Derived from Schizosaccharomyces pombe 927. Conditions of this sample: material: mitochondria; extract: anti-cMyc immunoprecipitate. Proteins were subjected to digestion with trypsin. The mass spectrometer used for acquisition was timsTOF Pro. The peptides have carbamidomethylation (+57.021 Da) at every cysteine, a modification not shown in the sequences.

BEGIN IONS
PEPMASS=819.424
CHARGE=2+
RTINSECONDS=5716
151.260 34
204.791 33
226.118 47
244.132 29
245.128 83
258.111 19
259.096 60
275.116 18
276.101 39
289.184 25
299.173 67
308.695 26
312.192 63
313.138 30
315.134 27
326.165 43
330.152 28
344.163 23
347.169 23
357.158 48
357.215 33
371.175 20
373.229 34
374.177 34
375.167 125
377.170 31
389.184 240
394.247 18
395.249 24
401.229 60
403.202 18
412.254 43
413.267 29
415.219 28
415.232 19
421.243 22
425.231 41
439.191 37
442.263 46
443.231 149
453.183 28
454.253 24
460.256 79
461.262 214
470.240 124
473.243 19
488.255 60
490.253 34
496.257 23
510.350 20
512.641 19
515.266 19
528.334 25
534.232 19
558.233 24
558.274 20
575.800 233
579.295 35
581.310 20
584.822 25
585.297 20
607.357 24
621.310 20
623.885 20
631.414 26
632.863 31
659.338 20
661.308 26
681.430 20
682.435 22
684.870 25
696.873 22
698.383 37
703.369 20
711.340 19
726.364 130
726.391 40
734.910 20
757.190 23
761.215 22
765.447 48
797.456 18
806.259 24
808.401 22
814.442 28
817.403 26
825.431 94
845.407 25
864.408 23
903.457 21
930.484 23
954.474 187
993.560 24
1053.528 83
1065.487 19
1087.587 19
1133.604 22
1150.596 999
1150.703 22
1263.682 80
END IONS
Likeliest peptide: VGSMLPVEVFSMSVR 99%
Formula: C72H120N18O21S2
Calculated monoisotopic mass: 1636.8317 Da
Share of listed intensity explained: 50%
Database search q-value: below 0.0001
Neutral mass: 1636.833 Da
Residues the ladder does not order: V1-S3, S11-R15
Identified fragments: b3-18 (226.118), b3 (244.132), internal-GSM (276.101), b4-18 (357.158), b4 (375.167), internal-GSML (389.184), internal-FSMS (453.183), b5-18 (470.240), b5 (488.255), y10^2+ (575.800), y5 (579.295), internal-PVEVFS (659.338), y6 (726.364), y7-17 (808.401), y7 (825.431), y8 (954.474), y9 (1053.528), y10 (1150.596), y11 (1263.682)